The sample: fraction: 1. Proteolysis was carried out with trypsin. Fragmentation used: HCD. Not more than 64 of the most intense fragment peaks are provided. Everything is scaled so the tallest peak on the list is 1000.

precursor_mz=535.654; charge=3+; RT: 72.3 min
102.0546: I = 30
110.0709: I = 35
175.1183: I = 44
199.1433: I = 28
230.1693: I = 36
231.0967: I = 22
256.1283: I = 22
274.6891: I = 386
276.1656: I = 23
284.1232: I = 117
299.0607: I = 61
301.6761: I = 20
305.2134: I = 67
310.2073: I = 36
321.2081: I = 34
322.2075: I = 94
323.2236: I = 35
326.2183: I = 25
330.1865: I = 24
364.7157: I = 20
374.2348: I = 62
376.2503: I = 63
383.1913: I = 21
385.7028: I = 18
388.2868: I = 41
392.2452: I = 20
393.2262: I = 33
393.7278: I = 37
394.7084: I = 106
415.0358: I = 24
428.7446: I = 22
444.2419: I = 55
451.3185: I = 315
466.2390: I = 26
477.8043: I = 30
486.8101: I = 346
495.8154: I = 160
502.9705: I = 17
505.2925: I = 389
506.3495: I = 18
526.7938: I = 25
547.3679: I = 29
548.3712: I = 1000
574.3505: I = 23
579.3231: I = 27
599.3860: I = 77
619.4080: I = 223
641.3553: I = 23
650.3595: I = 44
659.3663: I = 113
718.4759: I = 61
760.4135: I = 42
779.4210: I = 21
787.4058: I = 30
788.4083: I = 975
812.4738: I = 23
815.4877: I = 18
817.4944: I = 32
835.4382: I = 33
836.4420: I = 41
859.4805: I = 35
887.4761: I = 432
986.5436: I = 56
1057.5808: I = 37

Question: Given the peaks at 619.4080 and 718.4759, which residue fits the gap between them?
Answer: The step is 99.0679; valine (V) has residue mass 99.0684 and matches it.

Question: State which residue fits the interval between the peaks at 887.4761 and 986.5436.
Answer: Gap: 99.0675 | Match: valine (V) | Residue mass: 99.0684

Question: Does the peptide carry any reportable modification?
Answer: Yes, the peptide has a TMTpro tag on the N-terminus and a TMTpro tag on K10.

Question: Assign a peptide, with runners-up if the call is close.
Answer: [TMTpro]-AEPGEVVAPK[TMTpro]
Reliability: 99%

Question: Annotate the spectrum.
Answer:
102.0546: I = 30 E immonium
110.0709: I = 35 none
175.1183: I = 44 none
199.1433: I = 28 int VV
230.1693: I = 36 none
231.0967: I = 22 none
256.1283: I = 22 none
274.6891: I = 386 y2(2+)
276.1656: I = 23 none
284.1232: I = 117 int EPG
299.0607: I = 61 none
301.6761: I = 20 none
305.2134: I = 67 whole tag
310.2073: I = 36 y3(2+)
321.2081: I = 34 none
322.2075: I = 94 none
323.2236: I = 35 none
326.2183: I = 25 none
330.1865: I = 24 none
364.7157: I = 20 none
374.2348: I = 62 none
376.2503: I = 63 b1
383.1913: I = 21 int PGEV
385.7028: I = 18 none
388.2868: I = 41 none
392.2452: I = 20 none
393.2262: I = 33 none
393.7278: I = 37 none
394.7084: I = 106 none
415.0358: I = 24 none
428.7446: I = 22 none
444.2419: I = 55 none
451.3185: I = 315 y1
466.2390: I = 26 none
477.8043: I = 30 none
486.8101: I = 346 none
495.8154: I = 160 none
502.9705: I = 17 none
505.2925: I = 389 b2
506.3495: I = 18 none
526.7938: I = 25 none
547.3679: I = 29 none
548.3712: I = 1000 y2
574.3505: I = 23 a3
579.3231: I = 27 none
599.3860: I = 77 none
619.4080: I = 223 y3
641.3553: I = 23 b4-H2O
650.3595: I = 44 none
659.3663: I = 113 b4
718.4759: I = 61 y4
760.4135: I = 42 a5
779.4210: I = 21 none
787.4058: I = 30 none
788.4083: I = 975 b5
812.4738: I = 23 none
815.4877: I = 18 none
817.4944: I = 32 none
835.4382: I = 33 none
836.4420: I = 41 none
859.4805: I = 35 a6
887.4761: I = 432 b6
986.5436: I = 56 b7
1057.5808: I = 37 b8